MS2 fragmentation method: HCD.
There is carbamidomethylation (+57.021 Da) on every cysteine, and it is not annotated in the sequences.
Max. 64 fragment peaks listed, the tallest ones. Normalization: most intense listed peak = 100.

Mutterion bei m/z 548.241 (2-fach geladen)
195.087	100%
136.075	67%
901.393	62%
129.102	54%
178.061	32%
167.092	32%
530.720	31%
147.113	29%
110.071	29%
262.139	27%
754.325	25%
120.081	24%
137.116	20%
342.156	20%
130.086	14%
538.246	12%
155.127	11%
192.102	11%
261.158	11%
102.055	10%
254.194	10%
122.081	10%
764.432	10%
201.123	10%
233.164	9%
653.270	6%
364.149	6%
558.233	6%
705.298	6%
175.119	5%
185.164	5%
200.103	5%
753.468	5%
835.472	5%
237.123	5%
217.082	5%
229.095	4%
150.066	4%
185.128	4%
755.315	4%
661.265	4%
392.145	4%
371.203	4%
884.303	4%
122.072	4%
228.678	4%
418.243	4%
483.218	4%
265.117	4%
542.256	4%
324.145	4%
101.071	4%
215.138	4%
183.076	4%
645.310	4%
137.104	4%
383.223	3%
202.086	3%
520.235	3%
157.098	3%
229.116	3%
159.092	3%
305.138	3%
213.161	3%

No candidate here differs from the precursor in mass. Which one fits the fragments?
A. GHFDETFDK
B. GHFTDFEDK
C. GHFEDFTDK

B (GHFTDFEDK). Looking at matched b and y ions, we get 7 for A, 10 for B and 6 for C.

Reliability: near certain, 99%
Ion assignments: E immonium at 102.055; H immonium at 110.071; F immonium at 120.081; y1-H2O at 129.102; y1-NH3 at 130.086; y1 at 147.113; a2 at 167.092; b2 at 195.087; TD internal at 217.082; y2 at 262.139; b3-H2O at 324.145; b3 at 342.156; FTD internal at 364.149; DFE internal at 392.145; y4-H2O at 520.235; y4 at 538.246; b5 at 558.233; y5 at 653.270; b6 at 705.298; y6 at 754.325; y7 at 901.393